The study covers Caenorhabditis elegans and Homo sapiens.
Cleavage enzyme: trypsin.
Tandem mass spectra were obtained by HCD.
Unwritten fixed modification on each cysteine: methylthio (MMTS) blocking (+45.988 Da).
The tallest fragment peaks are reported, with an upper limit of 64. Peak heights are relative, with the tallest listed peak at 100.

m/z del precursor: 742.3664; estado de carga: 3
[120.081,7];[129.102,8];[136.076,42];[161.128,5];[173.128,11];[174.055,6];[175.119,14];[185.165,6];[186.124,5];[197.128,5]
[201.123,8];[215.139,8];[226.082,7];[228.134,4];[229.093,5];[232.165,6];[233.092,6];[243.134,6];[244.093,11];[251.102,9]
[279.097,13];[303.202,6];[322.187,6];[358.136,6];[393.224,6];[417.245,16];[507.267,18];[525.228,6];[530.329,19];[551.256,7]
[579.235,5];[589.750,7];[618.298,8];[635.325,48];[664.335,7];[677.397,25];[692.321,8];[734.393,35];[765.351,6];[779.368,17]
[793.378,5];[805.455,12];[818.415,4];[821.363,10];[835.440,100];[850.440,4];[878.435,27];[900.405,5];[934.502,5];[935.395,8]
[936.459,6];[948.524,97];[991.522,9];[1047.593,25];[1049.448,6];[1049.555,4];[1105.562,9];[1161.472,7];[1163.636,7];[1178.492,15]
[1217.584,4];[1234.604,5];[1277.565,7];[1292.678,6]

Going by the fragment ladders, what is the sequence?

The neutral mass of the precursor (m/z 742.3664, 3+) is 2224.077 Da.

y ions read from the C-terminal end; the starting point is water plus a proton (19.018):
y1 175.119: +156.101 = R
y2 322.187: +147.068 = F
y3 393.224: +71.037 = A
y4 507.267: +114.043 = N
y5 635.325: +128.058 = Q
y6 734.393: +99.068 = V
y7 835.440: +101.047 = T
y8 948.524: +113.084 = L/I
y9 1047.593: +99.069 = V
Last y ion to MH+: 1177.49 = a stretch of undetermined residues

b-ion ladder, read starting at the N-terminus, from a single proton (1.007):
b2 279.097: +278.090 = possibly D + Y, or F + M, or M + M(+15.99) (order not shown)
b(n) 579.235: +300.138 = possibly H + Y, or N + W (order not shown)
b(n) 692.321: +113.086 = L/I
b(n) 821.363: +129.042 = E
b(n) 1049.448: +228.085 = possibly M + P, or N + N (order not shown)
b(n) 1178.492: +129.044 = E
b(n) 1277.565: +99.073 = V

From these steps alone: {278.090}{300.138}LE{228.085}EVLTVQNAFR. Read L as L or I.

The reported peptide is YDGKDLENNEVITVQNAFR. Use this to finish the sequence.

YD weighs 278.090, for the gap of 278.090.
GKD weighs 300.143, for the gap of 300.138.
NN weighs 228.086, for the gap of 228.085.
Peptide mass: 2224.076 Da (calculated).

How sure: 99%
Annotated peaks: 175.12 = y1, 322.19 = y2, 393.22 = y3, 507.27 = y4, 635.33 = y5, 734.39 = y6, 835.44 = y7, 948.52 = y8, 1047.59 = y9, 279.10 = b2, 579.24 = b5, 692.32 = b6, 821.36 = b7, 1049.45 = b9, 525.23 = b9^2, 1178.49 = b10, 589.75 = b10^2, 1277.57 = b11, 618.30 = y5-NH3, 818.42 = y7-NH3, 1161.47 = b10-NH3, 251.10 = a2, 173.13 = internal TV-CO, 186.12 = internal GK, 197.13 = internal IT-H2O, 201.12 = internal TV, 215.14 = internal IT, 226.08 = internal EN-H2O, 228.13 = internal VQ, 229.09 = internal NN, 243.13 = internal LE, 244.09 = internal EN, 358.14 = internal ENN, 120.08 = immonium F, 136.08 = immonium Y